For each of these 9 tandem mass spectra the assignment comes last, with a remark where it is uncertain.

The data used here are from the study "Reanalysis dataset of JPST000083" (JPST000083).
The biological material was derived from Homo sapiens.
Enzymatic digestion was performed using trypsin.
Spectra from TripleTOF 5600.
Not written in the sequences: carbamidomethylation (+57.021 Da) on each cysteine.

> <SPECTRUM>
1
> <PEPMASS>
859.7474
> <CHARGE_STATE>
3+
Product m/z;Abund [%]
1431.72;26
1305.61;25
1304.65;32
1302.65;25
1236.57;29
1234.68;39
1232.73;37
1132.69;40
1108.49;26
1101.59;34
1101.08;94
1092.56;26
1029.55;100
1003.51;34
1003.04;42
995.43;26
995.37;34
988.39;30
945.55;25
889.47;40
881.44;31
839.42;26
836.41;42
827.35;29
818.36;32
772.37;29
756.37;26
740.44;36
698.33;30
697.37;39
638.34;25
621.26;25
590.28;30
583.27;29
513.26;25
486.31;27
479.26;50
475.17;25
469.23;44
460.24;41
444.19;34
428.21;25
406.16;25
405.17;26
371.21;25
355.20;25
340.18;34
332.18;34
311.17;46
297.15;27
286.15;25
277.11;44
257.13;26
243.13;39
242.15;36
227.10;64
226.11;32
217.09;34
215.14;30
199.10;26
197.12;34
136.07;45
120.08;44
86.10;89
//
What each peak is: no ion series assigned
Candidate sequences: unknown
Measured neutral mass: 2576.220 Da

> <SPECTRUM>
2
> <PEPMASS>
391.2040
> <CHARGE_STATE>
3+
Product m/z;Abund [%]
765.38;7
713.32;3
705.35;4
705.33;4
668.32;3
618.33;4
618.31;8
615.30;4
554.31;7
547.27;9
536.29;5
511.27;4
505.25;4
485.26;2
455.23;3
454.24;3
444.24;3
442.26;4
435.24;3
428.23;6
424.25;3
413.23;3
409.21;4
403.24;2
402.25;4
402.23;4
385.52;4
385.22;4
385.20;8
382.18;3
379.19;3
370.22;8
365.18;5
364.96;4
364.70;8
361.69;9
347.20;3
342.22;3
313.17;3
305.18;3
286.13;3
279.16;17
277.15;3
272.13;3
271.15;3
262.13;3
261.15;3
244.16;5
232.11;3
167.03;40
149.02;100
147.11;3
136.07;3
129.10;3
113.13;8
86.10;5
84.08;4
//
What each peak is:
mz,ion
547.27,y5
370.22,b3
385.20,precursor-H2O(3+)
618.31,y6
554.31,b5
536.29,b5-H2O
705.35,y7
385.52,precursor-NH3(3+)
84.08,Imm-K-NH3
147.11,y1
271.15,b2
129.10,y1-H2O
342.22,a3
Candidate sequences:
1. NRVPSAGDVEK - 0.60
Measured neutral mass: 1170.590 Da

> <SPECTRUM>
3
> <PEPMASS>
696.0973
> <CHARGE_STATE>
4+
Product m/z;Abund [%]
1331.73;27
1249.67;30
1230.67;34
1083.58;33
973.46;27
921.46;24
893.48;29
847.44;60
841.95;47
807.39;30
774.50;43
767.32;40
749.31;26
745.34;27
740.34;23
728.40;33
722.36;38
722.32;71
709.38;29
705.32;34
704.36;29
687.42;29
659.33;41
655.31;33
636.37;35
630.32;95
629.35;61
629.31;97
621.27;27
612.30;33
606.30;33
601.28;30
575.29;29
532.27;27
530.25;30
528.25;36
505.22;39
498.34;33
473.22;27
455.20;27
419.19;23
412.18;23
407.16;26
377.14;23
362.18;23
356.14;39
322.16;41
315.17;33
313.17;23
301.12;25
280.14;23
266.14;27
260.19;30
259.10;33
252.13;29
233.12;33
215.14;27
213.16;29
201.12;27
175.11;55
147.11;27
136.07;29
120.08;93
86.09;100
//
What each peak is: no ion series assigned
Candidate sequences: no reliable match
Measured neutral mass: 2780.360 Da

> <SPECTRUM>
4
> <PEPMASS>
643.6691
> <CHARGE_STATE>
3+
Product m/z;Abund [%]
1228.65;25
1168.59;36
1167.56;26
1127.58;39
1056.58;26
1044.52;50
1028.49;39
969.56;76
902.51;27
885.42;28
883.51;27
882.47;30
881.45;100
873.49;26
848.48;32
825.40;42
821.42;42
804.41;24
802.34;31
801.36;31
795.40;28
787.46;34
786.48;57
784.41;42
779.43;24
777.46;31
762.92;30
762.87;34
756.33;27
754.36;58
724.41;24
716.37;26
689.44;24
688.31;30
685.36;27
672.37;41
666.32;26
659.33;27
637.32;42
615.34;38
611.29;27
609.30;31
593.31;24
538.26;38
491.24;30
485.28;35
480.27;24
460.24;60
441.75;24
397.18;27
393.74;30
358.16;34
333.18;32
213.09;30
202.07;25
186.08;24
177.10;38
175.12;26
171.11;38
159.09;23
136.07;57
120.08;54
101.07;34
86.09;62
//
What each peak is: no ion series assigned
Candidate sequences: unidentified
Measured neutral mass: 1927.985 Da

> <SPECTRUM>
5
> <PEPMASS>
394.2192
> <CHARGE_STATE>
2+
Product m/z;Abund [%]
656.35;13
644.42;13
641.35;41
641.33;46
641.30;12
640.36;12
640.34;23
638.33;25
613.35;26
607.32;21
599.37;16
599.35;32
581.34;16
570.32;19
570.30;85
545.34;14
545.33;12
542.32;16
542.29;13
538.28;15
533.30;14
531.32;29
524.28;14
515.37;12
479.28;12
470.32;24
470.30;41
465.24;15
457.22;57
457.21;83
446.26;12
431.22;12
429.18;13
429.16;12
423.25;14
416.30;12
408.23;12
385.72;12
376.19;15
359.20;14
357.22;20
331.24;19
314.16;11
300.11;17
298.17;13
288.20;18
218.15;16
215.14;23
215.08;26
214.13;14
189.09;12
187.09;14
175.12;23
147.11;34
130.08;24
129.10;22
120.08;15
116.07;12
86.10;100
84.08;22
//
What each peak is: no ion series assigned
Candidate sequences: no reliable match
Measured neutral mass: 786.424 Da

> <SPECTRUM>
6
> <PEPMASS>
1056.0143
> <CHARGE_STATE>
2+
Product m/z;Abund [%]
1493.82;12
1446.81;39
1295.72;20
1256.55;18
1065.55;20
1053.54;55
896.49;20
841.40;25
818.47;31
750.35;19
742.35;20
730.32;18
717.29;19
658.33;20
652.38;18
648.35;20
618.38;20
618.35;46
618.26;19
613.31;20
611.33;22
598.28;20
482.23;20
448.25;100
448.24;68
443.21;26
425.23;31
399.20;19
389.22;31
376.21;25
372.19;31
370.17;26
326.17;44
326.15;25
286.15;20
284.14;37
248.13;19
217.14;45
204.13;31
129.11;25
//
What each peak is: no ion series assigned
Candidate sequences: unidentified
Measured neutral mass: 2110.014 Da

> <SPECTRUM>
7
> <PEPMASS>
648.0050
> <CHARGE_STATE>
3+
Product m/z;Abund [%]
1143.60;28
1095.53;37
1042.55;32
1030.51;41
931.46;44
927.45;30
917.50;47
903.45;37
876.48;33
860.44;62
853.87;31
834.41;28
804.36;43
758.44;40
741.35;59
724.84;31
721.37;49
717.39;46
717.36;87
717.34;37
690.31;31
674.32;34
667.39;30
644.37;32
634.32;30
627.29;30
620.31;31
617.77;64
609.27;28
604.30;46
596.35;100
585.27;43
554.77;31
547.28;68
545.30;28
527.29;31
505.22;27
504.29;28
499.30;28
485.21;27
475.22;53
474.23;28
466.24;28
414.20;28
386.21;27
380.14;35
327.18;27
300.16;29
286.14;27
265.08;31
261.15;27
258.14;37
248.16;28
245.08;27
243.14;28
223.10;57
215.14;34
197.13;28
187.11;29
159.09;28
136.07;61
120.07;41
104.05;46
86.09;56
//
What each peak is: no ion series assigned
Candidate sequences: unassigned
Measured neutral mass: 1940.993 Da

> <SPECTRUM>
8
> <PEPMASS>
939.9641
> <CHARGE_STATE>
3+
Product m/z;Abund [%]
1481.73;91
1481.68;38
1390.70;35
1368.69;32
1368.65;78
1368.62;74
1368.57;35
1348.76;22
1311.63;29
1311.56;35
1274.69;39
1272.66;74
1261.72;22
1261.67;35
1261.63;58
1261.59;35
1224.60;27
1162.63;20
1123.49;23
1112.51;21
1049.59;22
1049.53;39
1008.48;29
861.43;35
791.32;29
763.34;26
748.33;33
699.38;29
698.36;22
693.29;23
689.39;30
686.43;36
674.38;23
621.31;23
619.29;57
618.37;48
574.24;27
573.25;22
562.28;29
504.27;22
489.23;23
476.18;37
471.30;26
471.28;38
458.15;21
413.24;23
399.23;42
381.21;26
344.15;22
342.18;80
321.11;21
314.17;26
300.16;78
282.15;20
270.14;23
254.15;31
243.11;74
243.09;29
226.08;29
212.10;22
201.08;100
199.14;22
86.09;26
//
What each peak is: no ion series assigned
Candidate sequences: no reliable match
Measured neutral mass: 2816.870 Da

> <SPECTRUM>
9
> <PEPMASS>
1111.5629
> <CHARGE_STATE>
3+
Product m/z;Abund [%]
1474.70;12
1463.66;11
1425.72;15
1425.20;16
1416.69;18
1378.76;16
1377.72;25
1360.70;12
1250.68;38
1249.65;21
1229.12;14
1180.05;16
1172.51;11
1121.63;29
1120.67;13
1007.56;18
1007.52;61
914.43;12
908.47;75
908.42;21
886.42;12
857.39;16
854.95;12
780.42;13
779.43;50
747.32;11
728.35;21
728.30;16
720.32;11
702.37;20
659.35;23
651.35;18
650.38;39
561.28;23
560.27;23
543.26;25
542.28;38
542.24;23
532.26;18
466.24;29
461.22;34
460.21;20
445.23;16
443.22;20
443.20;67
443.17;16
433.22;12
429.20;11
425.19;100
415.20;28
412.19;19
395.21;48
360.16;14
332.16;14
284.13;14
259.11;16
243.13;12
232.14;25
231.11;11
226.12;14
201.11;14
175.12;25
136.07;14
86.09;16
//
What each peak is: no ion series assigned
Candidate sequences: no peptide assigned
Measured neutral mass: 3331.667 Da